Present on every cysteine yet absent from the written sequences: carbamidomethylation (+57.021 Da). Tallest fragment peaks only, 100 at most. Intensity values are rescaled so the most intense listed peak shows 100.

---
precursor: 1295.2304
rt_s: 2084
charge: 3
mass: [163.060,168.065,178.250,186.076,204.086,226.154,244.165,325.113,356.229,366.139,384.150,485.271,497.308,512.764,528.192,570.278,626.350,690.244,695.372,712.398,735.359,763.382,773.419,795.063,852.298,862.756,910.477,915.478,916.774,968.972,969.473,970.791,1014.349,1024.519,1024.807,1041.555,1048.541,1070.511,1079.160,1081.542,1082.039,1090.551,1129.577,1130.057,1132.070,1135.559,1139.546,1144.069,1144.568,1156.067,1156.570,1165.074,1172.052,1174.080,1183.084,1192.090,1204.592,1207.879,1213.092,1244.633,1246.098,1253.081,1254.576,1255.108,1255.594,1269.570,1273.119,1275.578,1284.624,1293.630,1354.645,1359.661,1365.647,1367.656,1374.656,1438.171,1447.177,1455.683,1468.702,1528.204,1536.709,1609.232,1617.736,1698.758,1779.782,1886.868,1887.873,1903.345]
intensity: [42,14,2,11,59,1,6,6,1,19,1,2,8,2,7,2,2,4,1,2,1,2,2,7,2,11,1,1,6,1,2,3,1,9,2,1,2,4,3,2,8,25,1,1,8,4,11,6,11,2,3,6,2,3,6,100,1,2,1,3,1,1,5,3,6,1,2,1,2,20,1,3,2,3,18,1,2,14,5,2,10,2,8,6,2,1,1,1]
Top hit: GGKLEN[+1702.5813]LTLDDNHFEGPVPK selected as M+1 [fairly high, 90%]
Modified residues: an N-glycan of composition HexNAc2Hex8 on N6
Molecular formula: C160H256N28O82
Theoretical neutral mass: 3881.6723 Da
Cleavages seen: 12 of 19
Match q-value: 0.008
Precursor neutral mass: 3882.669 Da (M+1 peak)
Order not shown by the fragments: G1-L4, N6-L7, G16-V18, P19-K20
Ions assigned: 168.065 oxonium HexNAc-2H2O; 186.076 oxonium HexNAc-H2O; 204.086 oxonium HexNAc; 226.154 y2-H2O; 244.165 y2; 356.229 b4; 366.139 oxonium HexHexNAc; 485.271 b5; 497.308 y5; 512.764 y9^2; 528.192 oxonium Hex2HexNAc; 570.278 y10^2; 626.350 y6; 695.372 b7-NH3; 712.398 b7; 773.419 y7; 795.063 Y1^3; 862.756 Y2^3; 910.477 y8; 916.774 Y3^3; 968.972 b18^2; 969.473 b18^2 iso1; 970.791 Y4^3; 1024.519 y9; 1024.807 Y5^3; 1041.555 b10; 1090.551 Y0^2; 1139.546 y10; 1192.090 Y1^2; 1254.576 y11; 1293.630 Y2^2; 1367.656 y12; 1374.656 Y3^2; 1455.683 Y4^2; 1468.702 y13; 1536.709 Y5^2

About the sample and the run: Material from Arabidopsis thaliana was analysed. Proteolysis was carried out with trypsin. Measured on Orbitrap Fusion Lumos (HCD).